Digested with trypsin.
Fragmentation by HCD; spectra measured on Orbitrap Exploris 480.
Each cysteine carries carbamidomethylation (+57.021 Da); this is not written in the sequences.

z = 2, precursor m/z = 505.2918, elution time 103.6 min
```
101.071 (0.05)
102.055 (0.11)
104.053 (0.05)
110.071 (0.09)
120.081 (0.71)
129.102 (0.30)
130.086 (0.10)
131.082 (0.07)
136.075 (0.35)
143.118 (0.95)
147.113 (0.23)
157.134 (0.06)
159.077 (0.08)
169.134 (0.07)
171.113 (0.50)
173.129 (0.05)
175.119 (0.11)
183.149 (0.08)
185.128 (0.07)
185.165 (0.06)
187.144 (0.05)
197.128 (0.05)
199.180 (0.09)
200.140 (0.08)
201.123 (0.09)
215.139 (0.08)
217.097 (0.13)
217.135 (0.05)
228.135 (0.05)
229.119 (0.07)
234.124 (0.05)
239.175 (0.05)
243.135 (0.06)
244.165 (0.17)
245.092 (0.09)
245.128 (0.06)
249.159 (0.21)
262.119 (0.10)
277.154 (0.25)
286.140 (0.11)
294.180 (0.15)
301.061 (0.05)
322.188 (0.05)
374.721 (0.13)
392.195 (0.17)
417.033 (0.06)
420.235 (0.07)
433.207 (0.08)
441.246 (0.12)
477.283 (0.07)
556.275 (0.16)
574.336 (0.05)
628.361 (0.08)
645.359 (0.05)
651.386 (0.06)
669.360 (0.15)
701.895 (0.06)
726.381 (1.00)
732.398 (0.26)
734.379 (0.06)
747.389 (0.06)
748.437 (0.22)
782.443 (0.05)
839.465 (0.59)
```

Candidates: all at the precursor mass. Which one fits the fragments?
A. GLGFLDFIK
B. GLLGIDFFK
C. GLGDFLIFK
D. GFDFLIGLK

Option B: GLLGIDFFK. The b and y ion matches total 6 for A, 9 for B, 7 for C and 1 for D.

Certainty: 99%
Assigned peaks: immonium F at 120.081 | y1-H2O at 129.102 | y1-NH3 at 130.086 | a2 at 143.118 | y1 at 147.113 | b2 at 171.113 | internal-ID-CO at 201.123 | internal-ID at 229.119 | y2-NH3 at 277.154 | internal-GID at 286.140 | y2 at 294.180 | y7++ at 420.235 | internal-GIDF at 433.207 | y3 at 441.246 | y4 at 556.275 | y5 at 669.360 | y6 at 726.381 | y7 at 839.465